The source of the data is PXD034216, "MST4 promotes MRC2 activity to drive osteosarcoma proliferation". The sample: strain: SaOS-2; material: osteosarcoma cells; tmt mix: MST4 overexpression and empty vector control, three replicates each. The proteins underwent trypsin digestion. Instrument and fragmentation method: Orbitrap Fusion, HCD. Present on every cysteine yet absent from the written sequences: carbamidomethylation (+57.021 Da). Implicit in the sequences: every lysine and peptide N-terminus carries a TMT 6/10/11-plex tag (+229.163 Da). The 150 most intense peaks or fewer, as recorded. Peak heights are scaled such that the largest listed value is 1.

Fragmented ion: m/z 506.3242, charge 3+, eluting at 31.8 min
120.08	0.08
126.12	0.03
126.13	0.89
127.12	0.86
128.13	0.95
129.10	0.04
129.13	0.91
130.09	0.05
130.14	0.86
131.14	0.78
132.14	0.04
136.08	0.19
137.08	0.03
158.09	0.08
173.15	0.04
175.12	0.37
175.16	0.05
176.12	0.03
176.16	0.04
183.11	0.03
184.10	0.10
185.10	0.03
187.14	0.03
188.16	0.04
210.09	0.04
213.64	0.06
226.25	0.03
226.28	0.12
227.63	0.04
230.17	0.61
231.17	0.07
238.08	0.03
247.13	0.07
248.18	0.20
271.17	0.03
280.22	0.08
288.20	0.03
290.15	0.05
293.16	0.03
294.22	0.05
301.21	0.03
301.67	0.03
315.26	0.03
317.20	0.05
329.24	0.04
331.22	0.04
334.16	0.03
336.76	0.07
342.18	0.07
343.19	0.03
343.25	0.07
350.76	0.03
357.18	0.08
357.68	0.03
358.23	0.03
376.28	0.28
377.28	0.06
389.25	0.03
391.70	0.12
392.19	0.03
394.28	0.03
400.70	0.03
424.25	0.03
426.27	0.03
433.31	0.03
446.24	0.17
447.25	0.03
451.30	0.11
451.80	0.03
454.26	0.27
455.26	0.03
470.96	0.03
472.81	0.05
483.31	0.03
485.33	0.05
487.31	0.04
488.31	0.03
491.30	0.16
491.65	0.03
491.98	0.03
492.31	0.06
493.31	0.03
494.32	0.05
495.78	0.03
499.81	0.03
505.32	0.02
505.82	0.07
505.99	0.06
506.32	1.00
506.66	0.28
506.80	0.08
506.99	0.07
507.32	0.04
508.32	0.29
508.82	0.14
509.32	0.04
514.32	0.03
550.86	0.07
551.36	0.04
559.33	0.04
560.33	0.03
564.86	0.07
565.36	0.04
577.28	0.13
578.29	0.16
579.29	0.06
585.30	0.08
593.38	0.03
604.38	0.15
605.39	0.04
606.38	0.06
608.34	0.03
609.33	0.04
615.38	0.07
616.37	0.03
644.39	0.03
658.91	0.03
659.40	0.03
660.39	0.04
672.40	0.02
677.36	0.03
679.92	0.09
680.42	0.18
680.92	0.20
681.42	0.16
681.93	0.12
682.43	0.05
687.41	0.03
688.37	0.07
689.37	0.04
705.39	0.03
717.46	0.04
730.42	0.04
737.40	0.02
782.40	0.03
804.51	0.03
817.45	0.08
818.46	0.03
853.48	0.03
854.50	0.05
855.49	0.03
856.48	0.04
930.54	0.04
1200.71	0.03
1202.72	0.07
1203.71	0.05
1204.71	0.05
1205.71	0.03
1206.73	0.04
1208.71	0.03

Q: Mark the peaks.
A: 175.12 = y1 +R, 288.20 = y2 +L, 389.25 = y3 +T, 616.37 = y5 +NI, 730.42 = y6 +N, 817.45 = y7 +S, 930.54 = y8 +I, 294.22 = b1++ +K, 350.76 = b2++ +I, 394.28 = b3++ +S, 451.30 = b4++ +N, 508.32 = b5++ +N, 564.86 = b6++ +I, 615.38 = b7++ +T, 158.09 = y1-NH3, 271.17 = y2-NH3, 499.81 = b5-NH3++, 606.38 = b7-H2O++, 506.32 = prec+++, 230.17 = cleaved tag, 126.12 = reporter, 126.13 = reporter, 127.12 = reporter, 128.13 = reporter, 129.13 = reporter, 130.14 = reporter, 131.14 = reporter, 132.14 = reporter isotope, 176.12 = y1 isotope, 231.17 = cleaved tag isotope, 451.80 = b4++ isotope, 506.66 = prec+++ isotope, 506.99 = prec+++ 2nd isotope, 507.32 = prec+++ 3rd isotope, 508.82 = b5++ isotope, 509.32 = b5++ 2nd isotope

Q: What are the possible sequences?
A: KISNNITLR - firm

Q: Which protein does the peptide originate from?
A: Integrator complex subunit 4 (INTS4, Q96HW7), residues 437 to 445.

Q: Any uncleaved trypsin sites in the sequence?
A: Missed sites: 1, after K1.